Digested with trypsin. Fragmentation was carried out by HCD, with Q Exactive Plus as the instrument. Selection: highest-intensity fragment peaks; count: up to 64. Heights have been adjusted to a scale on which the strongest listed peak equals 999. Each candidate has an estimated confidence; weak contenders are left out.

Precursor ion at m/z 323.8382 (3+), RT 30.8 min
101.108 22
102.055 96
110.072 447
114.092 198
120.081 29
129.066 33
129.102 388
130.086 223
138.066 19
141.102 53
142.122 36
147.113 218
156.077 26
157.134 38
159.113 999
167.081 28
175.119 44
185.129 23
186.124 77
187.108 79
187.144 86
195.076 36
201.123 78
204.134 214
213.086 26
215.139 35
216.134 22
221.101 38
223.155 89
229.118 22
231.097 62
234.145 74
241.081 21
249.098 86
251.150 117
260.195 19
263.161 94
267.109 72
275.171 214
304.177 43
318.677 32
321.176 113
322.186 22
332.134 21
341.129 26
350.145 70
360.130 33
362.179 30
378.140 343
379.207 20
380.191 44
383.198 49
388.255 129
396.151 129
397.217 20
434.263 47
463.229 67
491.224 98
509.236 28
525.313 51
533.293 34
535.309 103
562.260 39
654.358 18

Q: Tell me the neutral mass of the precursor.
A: The calculation (m/z − 1.00728) × 3 returns 968.493 Da.

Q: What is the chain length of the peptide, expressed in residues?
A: Number of residues: 9.

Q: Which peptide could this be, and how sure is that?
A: SVEEHLAGK, probability 99%

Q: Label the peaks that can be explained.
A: 101.11 imm K; 102.06 imm E; 110.07 imm H; 129.07 internal AG; 129.10 y1-H2O; 130.09 y1-NH3; 147.11 y1; 157.13 internal LA-CO; 159.11 a2; 185.13 internal LA; 186.12 y2-H2O; 187.11 b2; 201.12 internal VE-CO; 204.13 y2; 223.16 internal HL-CO; 229.12 internal VE; 249.10 internal EH-H2O; 251.15 internal HL; 263.16 y5^2+; 267.11 internal EH; 275.17 y3; 318.68 y6-H2O^2+; 322.19 internal HLA; 362.18 internal EHL-H2O; 378.14 internal EEH-H2O; 379.21 internal HLAG; 380.19 internal EHL; 383.20 y7-H2O^2+; 388.26 y4; 396.15 internal EEH; 509.24 internal EEHL; 525.31 y5; 654.36 y6

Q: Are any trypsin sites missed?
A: Missed cleavages: none.

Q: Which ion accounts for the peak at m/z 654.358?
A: m/z 654.358 is labelled y6, which refers to the last 6 residues (EHLAGK), charge 1+.

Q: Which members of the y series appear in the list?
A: y1, y2, y3, y4, y5 and y6.

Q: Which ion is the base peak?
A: At m/z 159.113: a2, corresponding to the first 2 residues (SV), charge 1+, minus CO.